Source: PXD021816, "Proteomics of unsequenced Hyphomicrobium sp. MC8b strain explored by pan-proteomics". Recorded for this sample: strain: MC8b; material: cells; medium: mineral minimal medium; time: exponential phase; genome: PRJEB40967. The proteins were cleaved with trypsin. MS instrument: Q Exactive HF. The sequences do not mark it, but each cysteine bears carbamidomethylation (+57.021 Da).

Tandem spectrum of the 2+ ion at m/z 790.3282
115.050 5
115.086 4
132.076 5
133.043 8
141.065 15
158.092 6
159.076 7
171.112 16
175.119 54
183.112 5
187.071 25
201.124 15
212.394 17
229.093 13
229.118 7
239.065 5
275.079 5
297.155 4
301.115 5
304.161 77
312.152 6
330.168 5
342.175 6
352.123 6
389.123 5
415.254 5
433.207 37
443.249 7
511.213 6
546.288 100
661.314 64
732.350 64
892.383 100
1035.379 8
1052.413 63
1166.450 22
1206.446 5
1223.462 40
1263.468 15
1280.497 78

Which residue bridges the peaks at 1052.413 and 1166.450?
Delta = 114.037; match: asparagine (N) (residue mass 114.043).

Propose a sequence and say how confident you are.
ADLGGNCCADLEER
Match confidence: 0.99

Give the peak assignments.
546.288 (y4), 892.383 (y7), 1280.497 (y11), 304.161 (y2), 661.314 (y5), 732.350 (y6), 1052.413 (y8), 175.119 (y1), 433.207 (y3), 187.071 (b2), 1166.450 (y9), 171.112 (int LG), 1263.468 (y11-NH3), 201.124 (int DL-CO), 229.093 (int GGN), 133.043 (imm C(cam)), 1035.379 (y8-NH3), 159.076 (a2), 229.118 (int DL), 158.092 (y1-NH3), 511.213 (b6-NH3), 342.175 (int LGGN), 115.050 (int GG), 389.123 (int GGNC), 275.079 (int NC), 1206.446 (y10-NH3)

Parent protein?
Porin (SAMN04488557_4186, A0A1I7NWZ4, Hyphomicrobium facile), residues 27 to 40 (not unique: other genes encoding it, 9).

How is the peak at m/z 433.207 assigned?
The peak at m/z 433.207 is y3: the last 3 residues (EER), charge 1+.

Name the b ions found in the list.
b2.

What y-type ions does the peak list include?
y1, y2, y3, y4, y5, y6, y7, y8, y9 and y11.